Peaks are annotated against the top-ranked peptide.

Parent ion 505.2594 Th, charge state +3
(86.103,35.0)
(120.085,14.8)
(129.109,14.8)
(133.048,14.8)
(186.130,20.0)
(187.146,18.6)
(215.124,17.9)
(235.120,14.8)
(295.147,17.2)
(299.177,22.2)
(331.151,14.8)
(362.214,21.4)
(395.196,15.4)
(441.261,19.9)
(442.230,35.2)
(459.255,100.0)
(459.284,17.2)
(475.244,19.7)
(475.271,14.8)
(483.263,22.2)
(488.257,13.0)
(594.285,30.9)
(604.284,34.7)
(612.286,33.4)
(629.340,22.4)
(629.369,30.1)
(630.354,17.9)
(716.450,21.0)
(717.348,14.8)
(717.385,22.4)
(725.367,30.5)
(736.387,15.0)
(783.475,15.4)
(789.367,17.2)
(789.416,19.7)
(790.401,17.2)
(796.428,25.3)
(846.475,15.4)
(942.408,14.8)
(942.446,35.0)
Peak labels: 459.255: y4; 442.230: y4-NH3; 942.446: b10; 629.369: y6; 483.263: b6
Interpretation: AGPGSLELC(cam)GLPSQK, 90%
Modified residues: carbamidomethylation on C9 | Formula: C64H108N18O22S | Theoretical neutral mass: 1512.7606 Da | Precursor mass error: -2.8 ppm | Backbone bonds with an ion: 4 of 14 | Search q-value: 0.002 | From protein: Ribosomal RNA processing protein 1 homolog B (RRP1B, Q14684) | Protein positions: 575-589 | Protein's organism: Homo sapiens | Residues whose order the peaks leave open: A1-L6, E7-C9, P12-K15

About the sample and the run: Sampled organism(s): Homo sapiens. The sample: strain: induced pluripotent stem cell line 606A1, passage 46; material: cell lysate. The proteins had been digested by trypsin. Measurements were performed with TripleTOF 5600 as the instrument.